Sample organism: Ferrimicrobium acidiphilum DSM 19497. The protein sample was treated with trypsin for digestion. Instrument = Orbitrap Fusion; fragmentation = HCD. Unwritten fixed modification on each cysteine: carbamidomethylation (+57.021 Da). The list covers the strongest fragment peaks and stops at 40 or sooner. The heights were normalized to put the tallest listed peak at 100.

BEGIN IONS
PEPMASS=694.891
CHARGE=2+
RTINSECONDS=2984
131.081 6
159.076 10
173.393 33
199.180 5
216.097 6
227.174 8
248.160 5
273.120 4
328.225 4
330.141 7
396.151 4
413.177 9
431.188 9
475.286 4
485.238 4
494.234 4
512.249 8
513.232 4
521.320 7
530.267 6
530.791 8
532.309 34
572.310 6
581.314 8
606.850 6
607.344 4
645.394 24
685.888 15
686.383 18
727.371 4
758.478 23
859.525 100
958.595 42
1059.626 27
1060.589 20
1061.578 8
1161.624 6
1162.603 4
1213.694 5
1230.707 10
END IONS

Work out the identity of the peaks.
131.081 -> a2, 159.076 -> b2, 199.180 -> int LI-28, 216.097 -> b3, 227.174 -> int LI, 248.160 -> y2, 273.120 -> int GNT, 328.225 -> int TLI, 330.141 -> b4, 413.177 -> b5-18, 431.188 -> b5, 475.286 -> y4, 512.249 -> b6-18, 513.232 -> b6-17, 521.320 -> y10-18(2+), 532.309 -> y5, 606.850 -> y12-18(2+), 607.344 -> y12-17(2+), 645.394 -> y6, 685.888 -> precursor-18(2+), 686.383 -> precursor-17(2+), 758.478 -> y7, 859.525 -> y8, 958.595 -> y9, 1230.707 -> y12

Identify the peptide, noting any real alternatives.
SAGNTVTLIGNLTK (0.99)

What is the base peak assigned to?
The peak at m/z 859.525 comes from y8, that is, the last 8 residues (TLIGNLTK), charge 1+.

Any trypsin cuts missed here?
None.